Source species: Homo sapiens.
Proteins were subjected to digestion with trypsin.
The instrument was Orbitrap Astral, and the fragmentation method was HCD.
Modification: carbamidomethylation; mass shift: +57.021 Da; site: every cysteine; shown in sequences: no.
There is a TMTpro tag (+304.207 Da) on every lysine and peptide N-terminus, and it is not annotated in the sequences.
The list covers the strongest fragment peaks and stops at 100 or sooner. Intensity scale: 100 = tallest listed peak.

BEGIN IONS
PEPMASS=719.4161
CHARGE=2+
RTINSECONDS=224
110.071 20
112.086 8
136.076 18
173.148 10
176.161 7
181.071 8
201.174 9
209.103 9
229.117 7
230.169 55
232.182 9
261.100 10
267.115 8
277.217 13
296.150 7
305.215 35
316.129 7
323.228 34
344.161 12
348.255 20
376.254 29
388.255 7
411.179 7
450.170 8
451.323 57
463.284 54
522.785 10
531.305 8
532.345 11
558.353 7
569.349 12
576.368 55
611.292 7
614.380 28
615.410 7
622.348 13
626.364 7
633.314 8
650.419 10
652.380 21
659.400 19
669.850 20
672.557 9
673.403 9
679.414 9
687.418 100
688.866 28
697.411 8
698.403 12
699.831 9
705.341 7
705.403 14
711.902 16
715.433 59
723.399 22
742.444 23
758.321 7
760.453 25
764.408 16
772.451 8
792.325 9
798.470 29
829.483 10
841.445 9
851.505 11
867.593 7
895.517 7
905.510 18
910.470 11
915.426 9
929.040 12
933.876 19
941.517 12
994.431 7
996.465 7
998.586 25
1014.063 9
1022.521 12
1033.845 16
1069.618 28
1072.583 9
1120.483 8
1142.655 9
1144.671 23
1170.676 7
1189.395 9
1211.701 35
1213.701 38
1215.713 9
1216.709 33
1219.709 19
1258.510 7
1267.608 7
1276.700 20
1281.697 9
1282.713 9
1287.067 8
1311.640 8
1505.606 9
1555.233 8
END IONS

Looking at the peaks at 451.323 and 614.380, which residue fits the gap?
The gap amounts to 163.057; the matching residue is tyrosine (Y) at residue mass 163.063.

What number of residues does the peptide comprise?
The peptide has 7 residues.

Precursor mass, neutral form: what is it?
Multiplying (m/z − 1.00728) by 2 gives a neutral mass of 1436.818 Da.

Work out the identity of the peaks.
136.076 -> imm Y; 305.215 -> whole tag; 348.255 -> a1; 376.254 -> b1; 451.323 -> y1; 463.284 -> b2; 522.785 -> y6-H2O^2; 558.353 -> b3-H2O; 576.368 -> b3; 614.380 -> y2; 687.418 -> prec-CH4SO^2; 697.411 -> y3-H2O; 698.403 -> y3-NH3; 705.403 -> b4-H2O; 715.433 -> y3; 723.399 -> b4; 760.453 -> b5-CH4SO; 798.470 -> y4-CH4SO; 998.586 -> y6-CH4SO

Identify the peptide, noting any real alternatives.
  ASLM[Oxidation]TYK, secure, 99%

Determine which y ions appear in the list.
y1, y2 and y3.

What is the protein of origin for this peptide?
Glutamate dehydrogenase 2, mitochondrial (GLUD2, P49448), residues 165 to 171; it is shared, with other genes numbering 1.